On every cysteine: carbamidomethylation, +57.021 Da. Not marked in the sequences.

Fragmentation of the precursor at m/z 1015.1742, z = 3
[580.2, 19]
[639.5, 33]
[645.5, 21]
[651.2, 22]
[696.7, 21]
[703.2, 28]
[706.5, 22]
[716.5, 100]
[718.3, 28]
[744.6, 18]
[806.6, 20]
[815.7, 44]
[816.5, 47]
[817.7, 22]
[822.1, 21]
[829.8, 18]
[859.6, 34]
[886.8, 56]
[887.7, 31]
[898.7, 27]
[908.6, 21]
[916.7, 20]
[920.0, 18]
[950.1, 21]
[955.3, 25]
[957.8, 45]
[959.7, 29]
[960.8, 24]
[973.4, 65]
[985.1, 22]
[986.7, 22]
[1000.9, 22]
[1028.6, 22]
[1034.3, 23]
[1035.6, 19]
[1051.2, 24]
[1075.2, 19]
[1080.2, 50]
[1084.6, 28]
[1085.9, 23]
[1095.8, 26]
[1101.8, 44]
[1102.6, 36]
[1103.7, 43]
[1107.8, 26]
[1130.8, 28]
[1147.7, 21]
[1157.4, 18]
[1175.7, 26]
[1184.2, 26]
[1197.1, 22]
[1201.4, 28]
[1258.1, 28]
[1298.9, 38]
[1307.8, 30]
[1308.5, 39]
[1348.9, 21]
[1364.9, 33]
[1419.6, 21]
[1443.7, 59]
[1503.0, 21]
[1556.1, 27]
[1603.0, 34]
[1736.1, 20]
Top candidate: GDESLSNALKDPNFINNLSQAVANVQER (prob. 90%)
PTMs: none | Molecular formula: C128H207N39O47 | Backbone bonds with an ion: 7 of 27 | Stretches of unproven order: G1-D11, P12-F14, I15-L18, S19-Q20, N24-R28
Peak assignments:
645.5  y5+
716.5  y6+
815.7  y7+
886.8  y8+
1101.8  y10+
1556.1  y14+
957.8  y17++
1130.8  b11+
1102.6  y10+ M+1

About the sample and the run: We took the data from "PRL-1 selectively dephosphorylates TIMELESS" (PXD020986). The sample under study is from Drosophila melanogaster. Experimental condition: strain: S2; material: cells, immunoprecipitated gel band. Protease used: trypsin. Note that the data were acquired on LTQ Orbitrap Elite with CID fragmentation. Low-resolution MS/MS; allow 0.5 m/z on fragment masses.